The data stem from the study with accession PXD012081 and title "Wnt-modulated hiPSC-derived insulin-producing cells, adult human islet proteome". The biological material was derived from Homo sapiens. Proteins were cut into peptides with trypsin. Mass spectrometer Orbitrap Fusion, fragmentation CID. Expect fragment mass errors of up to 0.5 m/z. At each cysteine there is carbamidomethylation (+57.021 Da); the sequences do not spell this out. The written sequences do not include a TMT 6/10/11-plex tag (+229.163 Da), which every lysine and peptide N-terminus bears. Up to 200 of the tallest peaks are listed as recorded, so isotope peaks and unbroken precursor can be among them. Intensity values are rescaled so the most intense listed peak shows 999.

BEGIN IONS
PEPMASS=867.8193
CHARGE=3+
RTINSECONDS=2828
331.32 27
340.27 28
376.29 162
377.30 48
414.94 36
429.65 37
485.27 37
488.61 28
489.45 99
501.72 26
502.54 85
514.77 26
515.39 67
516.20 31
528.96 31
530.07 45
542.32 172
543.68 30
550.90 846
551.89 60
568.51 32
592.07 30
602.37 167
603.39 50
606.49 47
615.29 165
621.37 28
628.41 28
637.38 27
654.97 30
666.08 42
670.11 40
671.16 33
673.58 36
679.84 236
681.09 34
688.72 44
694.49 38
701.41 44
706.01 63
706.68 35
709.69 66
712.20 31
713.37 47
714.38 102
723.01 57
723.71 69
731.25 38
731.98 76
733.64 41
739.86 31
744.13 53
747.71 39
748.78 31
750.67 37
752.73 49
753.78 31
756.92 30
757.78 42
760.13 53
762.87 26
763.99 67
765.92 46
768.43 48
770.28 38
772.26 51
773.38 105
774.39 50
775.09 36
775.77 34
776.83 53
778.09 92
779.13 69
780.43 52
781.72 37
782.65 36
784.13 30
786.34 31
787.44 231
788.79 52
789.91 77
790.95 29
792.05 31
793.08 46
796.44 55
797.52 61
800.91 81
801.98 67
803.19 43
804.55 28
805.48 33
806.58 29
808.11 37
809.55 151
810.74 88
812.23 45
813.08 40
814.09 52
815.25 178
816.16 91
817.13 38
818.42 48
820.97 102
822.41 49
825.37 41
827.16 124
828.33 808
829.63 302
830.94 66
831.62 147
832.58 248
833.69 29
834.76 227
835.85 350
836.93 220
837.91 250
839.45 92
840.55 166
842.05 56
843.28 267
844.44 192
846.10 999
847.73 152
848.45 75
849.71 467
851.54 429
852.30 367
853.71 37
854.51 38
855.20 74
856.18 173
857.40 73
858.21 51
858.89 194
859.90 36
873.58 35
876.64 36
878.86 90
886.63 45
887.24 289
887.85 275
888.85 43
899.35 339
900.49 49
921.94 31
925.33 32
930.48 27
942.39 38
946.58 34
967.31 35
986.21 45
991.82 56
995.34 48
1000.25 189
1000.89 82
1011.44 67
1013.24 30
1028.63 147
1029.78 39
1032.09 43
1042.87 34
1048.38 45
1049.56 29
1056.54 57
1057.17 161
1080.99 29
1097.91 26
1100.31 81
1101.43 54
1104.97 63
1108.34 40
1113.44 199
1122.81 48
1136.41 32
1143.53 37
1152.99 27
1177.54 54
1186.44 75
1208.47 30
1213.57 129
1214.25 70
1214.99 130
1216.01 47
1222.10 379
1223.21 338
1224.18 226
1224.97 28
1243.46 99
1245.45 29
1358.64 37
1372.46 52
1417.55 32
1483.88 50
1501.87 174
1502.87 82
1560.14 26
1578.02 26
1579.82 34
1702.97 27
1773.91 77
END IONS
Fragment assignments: 376.29 y1, 489.45 y2, 602.37 y3, 828.33 y5, 899.35 y6, 1028.63 y7, 1501.87 y11, 550.90 b5++, 615.29 b6++, 679.84 b7++, 787.44 b9++, 1702.97 b10, 1773.91 b11, 887.85 b11++, 1000.89 b13++, 1057.17 b14++, 1113.44 b15++, 839.45 b3-H2O, 840.55 b3-NH3, 829.63 a3, 714.38 y4-NH3 or b8-H2O++, 843.28 b10-H2O++ or b10-NH3++, 377.30 y1 iso1, 603.39 y3 iso1, 900.49 y6 iso1, 1029.78 y7 iso1, 1502.87 y11 iso1
What it could be:
- RKNQDEESQEAPELLK [secure, 99%]
Formula: C103[13C]12H192N27[15N]3O37; Calculated mass: 2600.4378 Da; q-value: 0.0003; Taxon: Homo sapiens; Neutral mass: 2600.436 Da; Order not shown by the fragments: R1-D5, S8-Q9, P12-E13